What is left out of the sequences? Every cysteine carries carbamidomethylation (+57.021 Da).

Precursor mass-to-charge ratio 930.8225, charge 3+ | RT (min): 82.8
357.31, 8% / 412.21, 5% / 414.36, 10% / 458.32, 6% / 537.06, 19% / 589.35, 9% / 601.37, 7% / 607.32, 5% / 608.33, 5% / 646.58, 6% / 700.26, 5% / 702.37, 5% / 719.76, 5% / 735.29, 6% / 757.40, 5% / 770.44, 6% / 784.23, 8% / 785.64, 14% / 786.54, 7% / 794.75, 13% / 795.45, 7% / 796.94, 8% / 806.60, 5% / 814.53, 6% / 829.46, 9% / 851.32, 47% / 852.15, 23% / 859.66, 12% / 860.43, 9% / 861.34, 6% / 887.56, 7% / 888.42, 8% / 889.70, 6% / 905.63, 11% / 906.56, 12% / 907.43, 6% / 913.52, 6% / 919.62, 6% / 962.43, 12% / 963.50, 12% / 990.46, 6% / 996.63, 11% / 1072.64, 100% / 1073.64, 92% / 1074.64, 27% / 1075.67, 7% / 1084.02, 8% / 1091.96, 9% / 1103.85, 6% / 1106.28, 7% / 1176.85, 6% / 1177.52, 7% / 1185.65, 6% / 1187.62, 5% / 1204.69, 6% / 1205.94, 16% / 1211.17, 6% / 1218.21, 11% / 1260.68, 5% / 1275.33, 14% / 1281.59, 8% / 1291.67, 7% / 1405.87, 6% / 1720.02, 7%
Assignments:
y4	414.36
y10(2+)	537.06
b6-H2O	589.35
b14-H2O(2+)	601.37
b6	607.32
b16(2+)	702.37
b8	735.29
b18-H2O(2+)	794.75
b9	806.60
y16(2+)	851.32
b10-H2O	887.56
b10	905.63
b11	962.43
y10	1072.64
y11	1185.65
Proposed peptide: GTISTFGAAVGGAEAITTLPFDDAIGLPK (good, 90%)
Mods: none
Monoisotopic mass: 2789.4487 Da
Error: -1.1 ppm
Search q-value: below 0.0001
Order not fixed by the main ion series: G1-F6, G7-A8, G12-A13, E14-I16, P20-I25, G26-K29

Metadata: The biological material was derived from Cutibacterium granulosum DSM 20700. Proteolysis: trypsin. For these measurements the instrument was Orbitrap Fusion Lumos and fragmentation was done by CID. MS2 resolution: low (0.5 m/z tolerance).